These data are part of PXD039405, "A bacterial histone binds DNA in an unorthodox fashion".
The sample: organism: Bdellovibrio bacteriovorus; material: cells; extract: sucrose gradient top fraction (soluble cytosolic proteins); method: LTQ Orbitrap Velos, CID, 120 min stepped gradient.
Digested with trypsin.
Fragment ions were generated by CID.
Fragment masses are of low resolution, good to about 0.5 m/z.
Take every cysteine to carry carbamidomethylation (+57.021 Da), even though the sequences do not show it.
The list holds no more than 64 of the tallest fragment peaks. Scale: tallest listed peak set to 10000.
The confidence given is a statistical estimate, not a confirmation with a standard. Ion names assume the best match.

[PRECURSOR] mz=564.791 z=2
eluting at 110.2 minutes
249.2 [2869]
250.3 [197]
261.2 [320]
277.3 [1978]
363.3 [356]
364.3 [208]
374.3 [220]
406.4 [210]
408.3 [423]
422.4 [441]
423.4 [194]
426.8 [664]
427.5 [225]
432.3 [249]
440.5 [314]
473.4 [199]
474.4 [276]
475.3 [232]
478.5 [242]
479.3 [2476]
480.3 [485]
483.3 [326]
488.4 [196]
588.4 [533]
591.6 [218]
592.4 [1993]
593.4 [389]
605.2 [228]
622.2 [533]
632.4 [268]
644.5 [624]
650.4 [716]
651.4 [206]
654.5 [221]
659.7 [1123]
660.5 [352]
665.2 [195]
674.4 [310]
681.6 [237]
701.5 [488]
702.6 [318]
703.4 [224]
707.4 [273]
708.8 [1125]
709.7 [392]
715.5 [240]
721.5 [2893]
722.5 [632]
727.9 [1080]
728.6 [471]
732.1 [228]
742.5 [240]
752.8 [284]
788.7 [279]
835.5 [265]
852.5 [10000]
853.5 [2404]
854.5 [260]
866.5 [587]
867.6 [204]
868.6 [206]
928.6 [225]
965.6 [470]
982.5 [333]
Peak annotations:
* 422.4 = y3
* 479.3 = y4
* 592.4 = y5
* 721.5 = y6
* 852.5 = y7
* 277.3 = b2
* 408.3 = b3
* 650.4 = b5
* 707.4 = b6
* 982.5 = b8
* 835.5 = y7-NH3
* 632.4 = b5-H2O
* 249.2 = a2
* 480.3 = y4 iso1
* 593.4 = y5 iso1
* 651.4 = b5 iso1
* 722.5 = y6 iso1
* 853.5 = y7 iso1
Sequences that fit:
* YLMELGFQK | high, 99%
Calculated mass: 1127.5685 Da
Intensity explained: 64%
Backbone bonds with an ion: 6 of 8
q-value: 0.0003
Protein match: LysR family transcriptional regulator (B9G79_16200, A0A1Z3NBZ8)
Location: 157-165
Taxon: Bdellovibrio bacteriovorus
Observed mass: 1127.567 Da
Order not shown by the fragments: Y1-L2, F7-Q8